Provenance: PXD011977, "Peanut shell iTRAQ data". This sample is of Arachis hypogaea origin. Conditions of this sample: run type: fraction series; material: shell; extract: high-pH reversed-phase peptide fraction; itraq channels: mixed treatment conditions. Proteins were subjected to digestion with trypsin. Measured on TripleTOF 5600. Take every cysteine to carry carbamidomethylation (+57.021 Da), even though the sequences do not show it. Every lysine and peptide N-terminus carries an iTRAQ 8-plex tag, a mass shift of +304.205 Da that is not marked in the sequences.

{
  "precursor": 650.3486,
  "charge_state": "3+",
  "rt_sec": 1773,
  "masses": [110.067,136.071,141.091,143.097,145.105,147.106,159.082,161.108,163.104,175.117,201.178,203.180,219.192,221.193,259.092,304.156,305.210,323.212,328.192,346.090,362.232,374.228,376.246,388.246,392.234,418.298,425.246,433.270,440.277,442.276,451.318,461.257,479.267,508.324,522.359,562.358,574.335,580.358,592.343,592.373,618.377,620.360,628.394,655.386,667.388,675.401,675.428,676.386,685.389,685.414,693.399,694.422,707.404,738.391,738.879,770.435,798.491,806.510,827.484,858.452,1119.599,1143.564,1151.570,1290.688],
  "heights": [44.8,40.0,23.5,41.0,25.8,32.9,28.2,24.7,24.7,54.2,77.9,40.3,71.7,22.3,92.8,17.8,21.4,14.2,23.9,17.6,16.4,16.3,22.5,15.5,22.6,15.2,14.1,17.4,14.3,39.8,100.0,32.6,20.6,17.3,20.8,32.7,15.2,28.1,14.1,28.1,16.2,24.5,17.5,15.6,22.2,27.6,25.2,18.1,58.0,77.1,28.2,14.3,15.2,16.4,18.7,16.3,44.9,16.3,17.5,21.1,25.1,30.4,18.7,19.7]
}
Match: SSLTLDN(+0.98)DIGSVGPIR (moderate)
Peak identities: 685.39 y7 | 175.12 y1 | 798.49 y8 | 442.28 y4 | 461.26 b2-18 | 1143.56 y11 | 693.40 b4 | 675.40 b4-18 | 667.39 y7-18 | 305.21 tag ion | 479.27 b2 | 1151.57 b8 | 574.34 b3-18 | 425.25 y4-17